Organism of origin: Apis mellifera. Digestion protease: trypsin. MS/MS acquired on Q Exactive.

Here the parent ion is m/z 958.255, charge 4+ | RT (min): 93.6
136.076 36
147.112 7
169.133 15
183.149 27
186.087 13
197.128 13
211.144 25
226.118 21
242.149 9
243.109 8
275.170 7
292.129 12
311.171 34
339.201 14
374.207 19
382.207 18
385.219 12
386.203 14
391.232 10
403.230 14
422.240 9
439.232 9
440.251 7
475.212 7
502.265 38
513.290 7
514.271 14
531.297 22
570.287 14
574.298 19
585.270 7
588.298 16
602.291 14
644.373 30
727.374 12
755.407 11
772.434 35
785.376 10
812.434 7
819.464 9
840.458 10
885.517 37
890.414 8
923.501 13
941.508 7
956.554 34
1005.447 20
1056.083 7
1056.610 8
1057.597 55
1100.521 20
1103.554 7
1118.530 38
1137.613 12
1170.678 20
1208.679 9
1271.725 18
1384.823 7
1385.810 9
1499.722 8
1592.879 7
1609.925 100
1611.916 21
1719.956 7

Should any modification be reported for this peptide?
No.

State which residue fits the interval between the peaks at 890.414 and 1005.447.
Measured gap 115.033 versus residue mass 115.027: a match to aspartate (D).

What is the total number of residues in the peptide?
35 residues in total.

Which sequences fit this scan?
TASSQLSQSDIPVNAGYPIYQPQLTLTALQIQQQK
How sure: 0.99
Lower-ranked matches: n/a

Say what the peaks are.
136.08,imm Y
147.11,y1+
169.13,int. PV-CO
183.15,int. IP-CO
186.09,int. NA
197.13,int. PV
211.14,int. IP
226.12,int. QP
242.15,int. QL
243.11,int. NAG
275.17,y2+
292.13,int. YQ
311.17,int. PVN
339.20,int. PQL
374.21,int. YPI
382.21,int. PVNA
385.22,y3-H2O+
386.20,y3-NH3+
403.23,y3+
439.23,int. PVNAG
440.25,int. PQLT
475.21,b5+
502.27,int. PIYQ
514.27,y4-NH3+
531.30,y4+
570.29,b6-H2O+
588.30,b6+
602.29,int. PVNAGY
644.37,y5+
727.37,int. PIYQPQ
755.41,y6-NH3+
772.43,y6+
785.38,b8-H2O+
885.52,y7+
890.41,b9+
956.55,y8+
1005.45,b10+
1056.08,y18++
1057.60,y9+
1100.52,b11-H2O+
1118.53,b11+
1137.61,y19++
1170.68,y10+
1271.73,y11+
1384.82,y12+
1499.72,b15+
1592.88,y14-NH3+
1609.93,y14+
1719.96,y15-H2O+

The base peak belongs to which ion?
m/z 1609.925 corresponds to y14+, i.e. the last 14 residues (PQLTLTALQIQQQK), charge 1+.